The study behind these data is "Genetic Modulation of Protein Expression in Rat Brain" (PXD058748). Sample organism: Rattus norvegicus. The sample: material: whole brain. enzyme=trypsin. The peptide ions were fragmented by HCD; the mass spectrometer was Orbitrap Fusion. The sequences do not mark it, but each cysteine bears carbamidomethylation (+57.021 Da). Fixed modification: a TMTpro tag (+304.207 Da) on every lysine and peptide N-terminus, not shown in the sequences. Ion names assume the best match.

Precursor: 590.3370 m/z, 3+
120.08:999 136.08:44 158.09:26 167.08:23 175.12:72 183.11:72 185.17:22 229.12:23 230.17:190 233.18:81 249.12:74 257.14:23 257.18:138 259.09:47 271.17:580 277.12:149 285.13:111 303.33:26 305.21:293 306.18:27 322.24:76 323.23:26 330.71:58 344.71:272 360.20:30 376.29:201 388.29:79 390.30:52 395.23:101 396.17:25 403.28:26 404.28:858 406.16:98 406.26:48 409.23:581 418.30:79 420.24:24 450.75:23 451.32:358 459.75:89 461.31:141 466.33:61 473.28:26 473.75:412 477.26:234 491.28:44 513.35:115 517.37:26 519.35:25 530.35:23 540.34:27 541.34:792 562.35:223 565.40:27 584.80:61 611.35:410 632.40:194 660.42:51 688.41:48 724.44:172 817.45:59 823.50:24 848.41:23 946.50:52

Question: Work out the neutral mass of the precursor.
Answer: M = (m/z − 1.00728) × 3 = 1767.989 Da.

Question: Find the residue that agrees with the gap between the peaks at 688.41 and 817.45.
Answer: The gap comes to 129.04. The residue that fits is glutamate (E), residue mass 129.04.

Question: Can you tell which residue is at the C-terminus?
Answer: Lysine, K.

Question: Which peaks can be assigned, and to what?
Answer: 451.32 = y1, 611.35 = y2, 306.18 = y2^2, 724.44 = y3, 823.50 = y4, 404.28 = b1, 541.34 = b2, 271.17 = b2^2, 688.41 = b3, 344.71 = b3^2, 817.45 = b4, 409.23 = b4^2, 946.50 = b5, 473.75 = b5^2, 376.29 = a1, 513.35 = a2, 660.42 = a3, 229.12 = int. EV, 249.12 = int. FE-CO, 257.14 = int. HF-CO, 259.09 = int. EE, 277.12 = int. FE, 285.13 = int. HF, 406.16 = int. FEE, 120.08 = Imm-F, 305.21 = cleaved tag

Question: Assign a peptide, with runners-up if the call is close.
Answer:
1) VHFEEVLCK, 99%

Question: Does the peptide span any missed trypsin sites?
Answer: The peptide contains none.

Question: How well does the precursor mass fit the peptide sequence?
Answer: Theoretical m/z = 590.3352, thus error = +3.0 ppm.

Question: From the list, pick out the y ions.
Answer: y1, y2, y3 and y4.